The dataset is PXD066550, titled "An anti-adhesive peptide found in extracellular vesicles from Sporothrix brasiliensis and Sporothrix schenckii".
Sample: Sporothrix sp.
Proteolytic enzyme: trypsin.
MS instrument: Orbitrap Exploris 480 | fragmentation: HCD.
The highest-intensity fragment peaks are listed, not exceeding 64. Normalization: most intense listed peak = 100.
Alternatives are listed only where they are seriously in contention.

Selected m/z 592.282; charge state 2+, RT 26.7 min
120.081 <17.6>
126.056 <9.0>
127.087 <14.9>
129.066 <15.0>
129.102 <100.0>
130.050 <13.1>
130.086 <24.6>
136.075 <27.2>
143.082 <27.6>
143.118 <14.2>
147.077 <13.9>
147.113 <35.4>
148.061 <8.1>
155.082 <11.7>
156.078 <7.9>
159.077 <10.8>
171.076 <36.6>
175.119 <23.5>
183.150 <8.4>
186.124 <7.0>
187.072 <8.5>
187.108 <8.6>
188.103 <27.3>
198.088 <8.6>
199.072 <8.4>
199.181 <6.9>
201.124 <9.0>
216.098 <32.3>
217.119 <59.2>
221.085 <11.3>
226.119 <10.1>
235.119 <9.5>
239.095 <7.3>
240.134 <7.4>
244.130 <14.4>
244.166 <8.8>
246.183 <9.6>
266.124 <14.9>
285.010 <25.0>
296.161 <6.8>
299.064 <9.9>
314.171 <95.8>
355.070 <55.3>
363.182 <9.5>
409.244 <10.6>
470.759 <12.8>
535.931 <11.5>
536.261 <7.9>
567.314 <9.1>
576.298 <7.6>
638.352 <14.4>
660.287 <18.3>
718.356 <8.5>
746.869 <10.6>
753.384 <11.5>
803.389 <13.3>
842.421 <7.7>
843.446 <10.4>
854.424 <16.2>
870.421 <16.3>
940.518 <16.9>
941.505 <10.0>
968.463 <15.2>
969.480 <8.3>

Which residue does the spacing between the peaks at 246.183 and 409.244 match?
They sit 163.061 apart, and that matches tyrosine (Y) (residue mass 163.063).

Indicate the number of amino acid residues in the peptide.
The peptide is 11 residues long.

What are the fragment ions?
147.113: y1 +K | 246.183: y2 +V | 409.244: y3 +Y | 567.314: y5 +SA | 638.352: y6 +A | 753.384: y7 +D | 854.424: y8 +T | 968.463: y9 +N | 216.098: b2 +NT | 129.102: y1-H2O | 130.086: y1-NH3 | 198.088: b2-H2O | 199.072: b2-NH3 | 188.103: a2 | 136.075: Imm-Y

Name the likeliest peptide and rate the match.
{"NTNTDASAYVK": 0.99}

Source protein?
1,3-beta-glucanosyltransferase (SEPCBS119000_005012, A0ABP0DV82, Sporothrix epigloea), residues 169 to 179; the same sequence is also encoded elsewhere (other genes: 1).

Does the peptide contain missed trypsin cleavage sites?
No site was missed.

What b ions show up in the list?
b2.

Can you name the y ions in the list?
y1, y2, y3, y5, y6, y7, y8 and y9.